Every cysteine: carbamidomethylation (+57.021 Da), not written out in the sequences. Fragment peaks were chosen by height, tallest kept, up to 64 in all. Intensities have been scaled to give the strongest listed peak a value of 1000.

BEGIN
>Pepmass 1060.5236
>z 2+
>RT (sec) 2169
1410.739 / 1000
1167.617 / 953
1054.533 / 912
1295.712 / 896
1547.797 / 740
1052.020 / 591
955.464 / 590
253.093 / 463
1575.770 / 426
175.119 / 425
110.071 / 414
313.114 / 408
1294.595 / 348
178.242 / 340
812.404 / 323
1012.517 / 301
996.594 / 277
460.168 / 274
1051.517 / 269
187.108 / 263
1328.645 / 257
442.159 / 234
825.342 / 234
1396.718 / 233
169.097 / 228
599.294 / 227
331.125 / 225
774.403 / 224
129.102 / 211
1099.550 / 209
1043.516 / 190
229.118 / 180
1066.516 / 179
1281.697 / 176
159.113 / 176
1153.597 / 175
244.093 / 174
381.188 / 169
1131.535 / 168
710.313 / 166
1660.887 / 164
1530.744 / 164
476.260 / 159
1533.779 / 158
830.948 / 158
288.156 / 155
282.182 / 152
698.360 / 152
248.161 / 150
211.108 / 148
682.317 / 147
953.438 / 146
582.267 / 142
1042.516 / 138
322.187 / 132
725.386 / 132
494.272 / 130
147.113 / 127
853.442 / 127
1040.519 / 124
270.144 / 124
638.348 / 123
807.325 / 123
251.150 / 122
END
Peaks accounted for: 110.071 imm H, 175.119 y1, 244.093 int(NE), 251.150 int(LH), 253.093 int(HD), 313.114 b3-H2O, 322.187 y2, 331.125 b3, 381.188 int(HDK), 442.159 b4-H2O, 460.168 b4, 494.272 int(LHDK), 582.267 y4-NH3, 599.294 y4, 682.317 a6, 698.360 y5, 710.313 b6, 774.403 y12(2+), 807.325 b7-H2O, 812.404 y6, 825.342 b7, 830.948 y13(2+), 953.438 b8, 955.464 y7, 1051.517 precursor-H2O(2+), 1052.020 precursor-NH3(2+), 1054.533 y8, 1066.516 b9, 1167.617 y9, 1295.712 y10, 1410.739 y11, 1547.797 y12, 1660.887 y13
Ranking:
1) ESNELHDKLVE[+14.0157]NVNYFR	fairly confident
Formula: C93H142N26O31
Error: -0.4 ppm
Intensity explained: 65%
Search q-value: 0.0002
Source protein: 2-amino-3-ketobutyrate coenzyme A ligase (kbl, A0A2G9II59)
Position in protein: 291-307

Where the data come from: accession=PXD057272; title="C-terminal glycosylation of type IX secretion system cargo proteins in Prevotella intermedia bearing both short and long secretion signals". Sample: Prevotella intermedia ATCC 25611 = DSM 20706. Conditions of this sample: strain: ATCC 25611; medium: brain-heart infusion and tryptic soy broth with hemin, vitamin K and cysteine; time: 24 h growth. Proteins were subjected to digestion with trypsin. The experiment used Orbitrap Fusion Lumos as its mass spectrometer.